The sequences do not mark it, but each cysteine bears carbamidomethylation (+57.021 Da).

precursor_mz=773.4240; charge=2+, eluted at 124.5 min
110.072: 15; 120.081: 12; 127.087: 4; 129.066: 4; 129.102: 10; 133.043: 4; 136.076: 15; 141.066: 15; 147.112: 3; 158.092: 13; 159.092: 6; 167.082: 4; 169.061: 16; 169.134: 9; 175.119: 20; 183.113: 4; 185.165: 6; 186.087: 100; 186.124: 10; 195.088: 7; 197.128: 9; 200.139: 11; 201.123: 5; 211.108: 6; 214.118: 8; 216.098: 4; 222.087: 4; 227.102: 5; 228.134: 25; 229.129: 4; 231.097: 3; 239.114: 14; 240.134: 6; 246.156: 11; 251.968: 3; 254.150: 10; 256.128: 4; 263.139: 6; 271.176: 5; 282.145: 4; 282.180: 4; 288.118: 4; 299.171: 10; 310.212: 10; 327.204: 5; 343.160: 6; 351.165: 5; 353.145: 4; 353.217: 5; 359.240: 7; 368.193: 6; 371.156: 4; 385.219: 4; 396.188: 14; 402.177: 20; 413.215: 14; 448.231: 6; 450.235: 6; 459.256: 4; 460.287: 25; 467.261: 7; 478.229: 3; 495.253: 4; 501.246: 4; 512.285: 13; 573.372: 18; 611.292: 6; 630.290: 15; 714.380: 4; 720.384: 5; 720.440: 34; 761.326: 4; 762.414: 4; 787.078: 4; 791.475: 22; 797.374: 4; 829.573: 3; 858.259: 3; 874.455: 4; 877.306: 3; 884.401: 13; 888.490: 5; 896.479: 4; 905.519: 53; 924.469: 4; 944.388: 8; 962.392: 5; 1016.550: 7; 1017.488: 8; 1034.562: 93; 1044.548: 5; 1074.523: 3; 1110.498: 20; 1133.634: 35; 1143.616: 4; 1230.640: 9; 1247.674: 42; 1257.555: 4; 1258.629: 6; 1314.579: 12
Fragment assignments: 120.08 = immonium F, 158.09 = a2, 169.06 = b2-NH3, 175.12 = y1, 186.09 = b2, 186.12 = internal-NV-CO, 200.14 = internal-NI-CO, 214.12 = internal-NV, 228.13 = internal-NI, 229.13 = y2-NH3, 246.16 = y2, 271.18 = a3, 282.15 = b3-NH3, 299.17 = b3, 327.20 = internal-INV, 343.16 = internal-NVE, 359.24 = y3, 385.22 = a4, 396.19 = b4-NH3, 413.22 = b4, 460.29 = y4, 495.25 = b5-NH3, 512.29 = b5, 573.37 = y5, 720.44 = y6, 791.48 = y7, 888.49 = y8-NH3, 905.52 = y8, 1016.55 = y9-H2O, 1034.56 = y9, 1133.63 = y10, 1230.64 = y11-NH3, 1247.67 = y11
Matches:
* ANINVENAFLTLAR - 99%
PTMs: none
Formula: C68H112N20O21
Backbone bonds with an ion: 12 of 13
Residues the ladder does not order: A1-N2

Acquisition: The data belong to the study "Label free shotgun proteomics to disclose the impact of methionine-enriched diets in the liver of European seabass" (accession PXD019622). Organism(s): Dicentrarchus labrax. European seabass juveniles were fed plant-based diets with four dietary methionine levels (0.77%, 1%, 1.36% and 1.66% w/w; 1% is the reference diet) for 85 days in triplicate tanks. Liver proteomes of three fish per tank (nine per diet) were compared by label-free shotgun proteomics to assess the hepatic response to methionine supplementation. The sample: material: liver; time: 85 days of feeding. Digestion was done with trypsin. Acquisition was done on Q Exactive.